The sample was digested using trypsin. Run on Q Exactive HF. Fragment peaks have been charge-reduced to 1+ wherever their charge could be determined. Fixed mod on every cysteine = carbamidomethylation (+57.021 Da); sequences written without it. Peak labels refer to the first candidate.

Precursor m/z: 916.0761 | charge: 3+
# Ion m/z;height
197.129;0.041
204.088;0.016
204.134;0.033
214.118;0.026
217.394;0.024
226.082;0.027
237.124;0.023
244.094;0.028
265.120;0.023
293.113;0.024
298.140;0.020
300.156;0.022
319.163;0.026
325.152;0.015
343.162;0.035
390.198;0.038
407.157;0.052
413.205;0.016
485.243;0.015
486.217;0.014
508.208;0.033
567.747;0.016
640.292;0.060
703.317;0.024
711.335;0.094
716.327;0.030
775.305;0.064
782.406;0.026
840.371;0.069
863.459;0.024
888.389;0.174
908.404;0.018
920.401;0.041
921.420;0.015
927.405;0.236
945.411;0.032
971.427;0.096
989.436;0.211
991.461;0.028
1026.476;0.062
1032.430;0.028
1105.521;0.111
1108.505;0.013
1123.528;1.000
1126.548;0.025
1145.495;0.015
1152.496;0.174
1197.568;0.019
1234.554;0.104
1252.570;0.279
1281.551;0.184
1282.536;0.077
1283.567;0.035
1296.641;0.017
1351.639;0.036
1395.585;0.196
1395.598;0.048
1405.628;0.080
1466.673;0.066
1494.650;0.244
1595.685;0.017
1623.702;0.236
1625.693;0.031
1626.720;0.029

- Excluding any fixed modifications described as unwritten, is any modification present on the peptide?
  No modifications to list.

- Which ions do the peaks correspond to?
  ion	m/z
y2 +GK	204.134
y3 +D	319.163
y4 +A	390.198
y6 +SY	640.292
y7 +A	711.335
y8 +E	840.371
y9 +S	927.405
y10 +V	1026.476
y11 +P	1123.528
y12 +E	1252.570
y13 +V	1351.639
b6	775.305
b7 +I	888.389
b8 +T	989.436
b9 +Y	1152.496
b10 +E	1281.551
b11 +N	1395.585
b12 +V	1494.650
b13 +E	1623.702
y11-H2O	1105.521
y12-H2O	1234.554
b8-H2O	971.427
b8-H2O^2+	486.217
b9-H2O^2+	567.747
b16-NH3^2+	945.411
int(PV)	197.129
int(NV)	214.118
int(EN-H2O)	226.082
int(TY-CO)	237.124
int(EN)	244.094
int(TY)	265.120
int(YE)	293.113
int(ENV-H2O)	325.152
int(ENV)	343.162
int(YEN)	407.157
int(EPVS)	413.205
int(TYEN)	508.208

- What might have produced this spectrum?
  DCLRDDITYENVEPVSEASYADGK (99%)

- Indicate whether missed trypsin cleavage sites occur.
  1 missed: after R4.